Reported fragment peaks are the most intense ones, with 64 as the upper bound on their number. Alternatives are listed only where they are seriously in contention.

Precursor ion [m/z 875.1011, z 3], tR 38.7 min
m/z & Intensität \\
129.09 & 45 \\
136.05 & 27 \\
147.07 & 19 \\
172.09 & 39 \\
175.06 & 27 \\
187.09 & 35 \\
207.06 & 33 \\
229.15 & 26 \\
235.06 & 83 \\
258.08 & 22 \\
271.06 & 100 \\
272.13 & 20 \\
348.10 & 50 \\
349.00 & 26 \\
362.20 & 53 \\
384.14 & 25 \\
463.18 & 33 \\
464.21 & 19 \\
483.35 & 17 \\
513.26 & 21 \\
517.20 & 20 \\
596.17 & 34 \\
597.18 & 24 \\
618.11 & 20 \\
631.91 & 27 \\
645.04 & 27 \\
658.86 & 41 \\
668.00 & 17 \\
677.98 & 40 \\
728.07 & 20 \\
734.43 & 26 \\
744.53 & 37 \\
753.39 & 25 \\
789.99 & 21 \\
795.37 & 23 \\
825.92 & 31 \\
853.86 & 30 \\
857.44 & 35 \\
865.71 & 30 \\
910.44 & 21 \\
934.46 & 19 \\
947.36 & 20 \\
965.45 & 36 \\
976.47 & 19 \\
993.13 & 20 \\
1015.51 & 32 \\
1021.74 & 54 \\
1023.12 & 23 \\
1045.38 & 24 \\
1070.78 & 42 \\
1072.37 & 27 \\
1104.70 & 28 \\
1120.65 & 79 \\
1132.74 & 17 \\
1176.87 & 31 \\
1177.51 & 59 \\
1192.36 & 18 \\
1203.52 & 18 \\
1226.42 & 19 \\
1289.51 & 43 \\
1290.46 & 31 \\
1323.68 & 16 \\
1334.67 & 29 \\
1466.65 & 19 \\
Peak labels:
- y1, 147.07
- y4, 517.20
- y6, 795.37
- y8, 1045.38
- y9, 1192.36
- y10, 1289.51
- y16 2+, 993.13
- y17 2+, 1021.74
- y18 2+, 1070.78
- y19 2+, 1120.65
- y20 2+, 1177.51
- y21 2+, 1226.42
- b2, 172.09
- b3, 271.06
- b4, 384.14
- b5, 483.35
- b12 2+, 618.11
- b13, 1334.67
- b13 2+, 668.00
- b15 2+, 789.99
- y1-H2O, 129.09
- y2-NH3, 258.08
- imm(Y), 136.05
- y10 isotope, 1290.46
Match: NGVIVVGHRESSVPFSYYDNQQK
Confidence: 0.99
Competing matches: none found
Formula: C116H175N33O37
Calculated monoisotopic mass: 2622.2827 Da
Precursor error: -0.5 ppm
Explained intensity: 41%
Cleavages seen: 13 of 22
Observed mass: 2622.281 Da

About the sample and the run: The peptides come from proteins digested with trypsin. The mass spectrometer used was Orbitrap Fusion, with HCD as the fragmentation method. Fragment masses are of low resolution, good to about 0.5 m/z.